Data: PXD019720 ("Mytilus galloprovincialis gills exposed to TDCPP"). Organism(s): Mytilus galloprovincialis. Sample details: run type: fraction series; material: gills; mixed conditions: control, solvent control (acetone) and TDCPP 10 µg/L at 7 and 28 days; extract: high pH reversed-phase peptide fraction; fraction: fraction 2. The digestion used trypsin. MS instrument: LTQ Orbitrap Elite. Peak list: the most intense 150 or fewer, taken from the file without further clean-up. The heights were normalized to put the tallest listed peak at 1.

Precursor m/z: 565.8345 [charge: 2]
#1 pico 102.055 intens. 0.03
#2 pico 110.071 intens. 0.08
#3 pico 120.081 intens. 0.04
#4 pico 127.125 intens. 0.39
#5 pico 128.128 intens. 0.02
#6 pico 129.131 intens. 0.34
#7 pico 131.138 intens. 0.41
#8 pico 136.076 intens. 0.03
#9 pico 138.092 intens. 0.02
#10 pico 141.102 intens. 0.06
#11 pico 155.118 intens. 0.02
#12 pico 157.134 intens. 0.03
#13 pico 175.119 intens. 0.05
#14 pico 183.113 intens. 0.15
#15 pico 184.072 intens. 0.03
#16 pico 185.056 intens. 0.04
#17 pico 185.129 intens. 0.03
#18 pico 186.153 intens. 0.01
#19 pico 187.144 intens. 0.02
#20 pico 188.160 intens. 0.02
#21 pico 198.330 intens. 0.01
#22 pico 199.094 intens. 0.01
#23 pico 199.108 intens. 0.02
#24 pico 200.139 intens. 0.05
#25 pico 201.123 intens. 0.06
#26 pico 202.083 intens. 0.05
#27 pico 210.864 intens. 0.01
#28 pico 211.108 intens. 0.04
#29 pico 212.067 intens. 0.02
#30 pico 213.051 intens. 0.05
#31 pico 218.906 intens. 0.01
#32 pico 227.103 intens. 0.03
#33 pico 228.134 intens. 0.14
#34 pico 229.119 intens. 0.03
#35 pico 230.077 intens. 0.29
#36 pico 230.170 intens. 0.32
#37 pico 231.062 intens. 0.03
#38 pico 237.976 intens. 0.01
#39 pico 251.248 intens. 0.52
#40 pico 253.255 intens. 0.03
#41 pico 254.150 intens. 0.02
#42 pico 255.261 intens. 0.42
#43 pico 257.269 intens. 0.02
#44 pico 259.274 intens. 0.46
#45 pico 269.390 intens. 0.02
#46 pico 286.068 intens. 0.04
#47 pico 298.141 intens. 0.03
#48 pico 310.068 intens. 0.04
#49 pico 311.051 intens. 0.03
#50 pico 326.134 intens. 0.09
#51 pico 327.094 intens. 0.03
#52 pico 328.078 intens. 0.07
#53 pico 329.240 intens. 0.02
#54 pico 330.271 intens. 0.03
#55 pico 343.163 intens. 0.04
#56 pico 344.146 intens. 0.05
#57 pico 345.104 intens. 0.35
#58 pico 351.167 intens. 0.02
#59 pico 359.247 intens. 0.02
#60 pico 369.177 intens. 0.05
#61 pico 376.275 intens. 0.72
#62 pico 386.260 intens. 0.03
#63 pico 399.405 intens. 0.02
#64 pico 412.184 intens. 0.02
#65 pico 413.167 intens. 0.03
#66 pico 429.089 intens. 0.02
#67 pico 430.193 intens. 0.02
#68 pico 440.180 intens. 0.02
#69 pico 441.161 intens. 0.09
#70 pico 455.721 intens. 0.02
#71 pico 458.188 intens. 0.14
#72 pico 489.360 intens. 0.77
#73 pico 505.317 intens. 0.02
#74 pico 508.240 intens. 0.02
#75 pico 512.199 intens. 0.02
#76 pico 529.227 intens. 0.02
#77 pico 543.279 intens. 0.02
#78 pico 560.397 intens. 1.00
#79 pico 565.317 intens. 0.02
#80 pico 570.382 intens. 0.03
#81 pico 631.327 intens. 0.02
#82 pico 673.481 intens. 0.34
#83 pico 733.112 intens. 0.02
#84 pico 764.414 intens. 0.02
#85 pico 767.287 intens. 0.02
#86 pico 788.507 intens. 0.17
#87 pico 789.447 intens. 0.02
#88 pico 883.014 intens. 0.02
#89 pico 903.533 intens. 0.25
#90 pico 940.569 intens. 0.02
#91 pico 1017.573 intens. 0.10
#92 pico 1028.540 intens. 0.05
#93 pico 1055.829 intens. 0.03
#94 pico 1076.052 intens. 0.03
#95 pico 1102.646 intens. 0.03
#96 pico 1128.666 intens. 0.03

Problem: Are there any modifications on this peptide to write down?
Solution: Yep: a TMT 6/10/11-plex tag on K8.

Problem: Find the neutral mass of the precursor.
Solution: The expression (m/z − 1.00728) × 2 evaluates to 1129.654 Da.

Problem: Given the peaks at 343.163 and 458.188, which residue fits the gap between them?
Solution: Observed 115.025, residue mass 115.027, matched to aspartate (D).

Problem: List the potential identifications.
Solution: INDDLALK[+229.1629] (prob. 99%)

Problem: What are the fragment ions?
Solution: y1 at 376.275 | y2 at 489.360 | y3 at 560.397 | y4 at 673.481 | y5 at 788.507 | y6 at 903.533 | y7 at 1017.573 | b2 at 228.134 | b3 at 343.163 | b4 at 458.188 | y1-NH3 at 359.247 | b2-NH3 at 211.108 | b3-NH3 at 326.134 | b4-H2O at 440.180 | b4-NH3 at 441.161 | a2 at 200.139 | a4 at 430.193 | int LA-CO at 157.134 | int LA at 185.129 | int DL-CO at 201.123 | int ND-CO at 202.083 | int DL at 229.119 | int ND at 230.077 | int DD at 231.062 | int DDL at 344.146 | int NDD at 345.104 | whole tag at 230.170 | tag reporter at 127.125 | tag reporter at 128.128 | tag reporter at 129.131 | tag reporter at 131.138

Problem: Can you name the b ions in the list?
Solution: b2, b3 and b4.